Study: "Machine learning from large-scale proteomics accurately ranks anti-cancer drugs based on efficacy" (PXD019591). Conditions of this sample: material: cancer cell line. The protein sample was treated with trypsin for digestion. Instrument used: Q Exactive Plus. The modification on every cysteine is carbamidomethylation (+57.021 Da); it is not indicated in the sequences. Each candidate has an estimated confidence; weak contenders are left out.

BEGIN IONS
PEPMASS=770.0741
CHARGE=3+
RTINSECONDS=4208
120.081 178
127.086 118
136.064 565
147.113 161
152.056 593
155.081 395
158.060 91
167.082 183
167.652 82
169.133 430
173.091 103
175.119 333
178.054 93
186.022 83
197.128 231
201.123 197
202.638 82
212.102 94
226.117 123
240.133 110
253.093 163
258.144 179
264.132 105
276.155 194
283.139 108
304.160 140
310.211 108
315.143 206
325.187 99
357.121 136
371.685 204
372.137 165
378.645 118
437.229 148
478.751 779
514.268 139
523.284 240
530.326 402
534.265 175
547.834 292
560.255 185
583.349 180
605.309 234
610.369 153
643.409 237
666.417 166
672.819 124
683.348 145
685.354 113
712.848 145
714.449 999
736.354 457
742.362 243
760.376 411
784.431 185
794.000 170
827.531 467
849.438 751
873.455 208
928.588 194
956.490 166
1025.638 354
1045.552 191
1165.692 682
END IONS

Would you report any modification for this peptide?
Yes, the peptide carries phosphorylation on S12.

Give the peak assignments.
m/z 155.081: internal-TA-18
m/z 173.091: internal-TA
m/z 175.119: y1
m/z 201.123: internal-SL
m/z 240.133: internal-AVS-18
m/z 253.093: b2
m/z 258.144: internal-AVS
m/z 304.160: y2
m/z 315.143: b6-18^2+
m/z 371.685: b7-18^2+
m/z 372.137: b3-18
m/z 437.229: b8^2+
m/z 478.751: b9-18^2+
m/z 514.268: b10-18^2+
m/z 523.284: b10^2+
m/z 530.326: y4
m/z 547.834: y10-98^2+
m/z 560.255: b5
m/z 583.349: y11-98^2+
m/z 643.409: y5
m/z 714.449: y6
m/z 742.362: b7-18
m/z 760.376: b7
m/z 784.431: b16-98^2+
m/z 827.531: y7
m/z 873.455: b8
m/z 928.588: y8
m/z 956.490: b9-18
m/z 1025.638: y9
m/z 1045.552: b10
m/z 1165.692: y11-98

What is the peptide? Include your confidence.
HDHAVSLLTAAS[+79.9663]PTIALLLER, near certain

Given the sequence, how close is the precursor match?
The calculated m/z equals 770.0735; accordingly, the error equals +0.7 ppm.

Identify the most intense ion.
m/z 714.449 is assigned as y6, that is, the last 6 residues (ALLLER), charge 1+.